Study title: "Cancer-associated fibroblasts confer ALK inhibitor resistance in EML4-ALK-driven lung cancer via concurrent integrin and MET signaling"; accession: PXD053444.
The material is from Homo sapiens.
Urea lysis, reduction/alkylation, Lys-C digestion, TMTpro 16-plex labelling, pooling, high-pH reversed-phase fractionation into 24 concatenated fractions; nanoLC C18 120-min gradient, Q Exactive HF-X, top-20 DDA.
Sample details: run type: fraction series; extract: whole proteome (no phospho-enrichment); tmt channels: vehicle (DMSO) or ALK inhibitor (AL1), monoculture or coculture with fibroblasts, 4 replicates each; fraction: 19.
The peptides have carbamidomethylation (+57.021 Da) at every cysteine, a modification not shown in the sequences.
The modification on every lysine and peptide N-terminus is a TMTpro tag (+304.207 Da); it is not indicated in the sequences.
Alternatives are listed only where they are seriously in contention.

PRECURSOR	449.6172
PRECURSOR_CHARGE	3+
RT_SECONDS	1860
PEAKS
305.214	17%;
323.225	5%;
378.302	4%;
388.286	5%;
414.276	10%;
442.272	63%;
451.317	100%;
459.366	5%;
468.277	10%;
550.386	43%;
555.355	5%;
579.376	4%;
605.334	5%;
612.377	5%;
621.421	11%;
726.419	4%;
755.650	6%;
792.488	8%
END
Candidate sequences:
1. HLGNAVK, 99%
Calculated monoisotopic mass: 1345.8327 Da | Backbone bonds with an ion: 6 of 6 | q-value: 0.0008 | Protein match: tRNA (guanine(27)-N(2))-dimethyltransferase (TRMT1L, Q7Z2T5) | Protein's organism: Homo sapiens | Residues whose order the peaks leave open: none
Peak annotations: y1 (451.317); y2 (550.386); y3 (621.421); y5 (792.488); b1 (442.272); b2 (555.355); b3 (612.377); b4 (726.419); a1 (414.276); intact tag (305.214)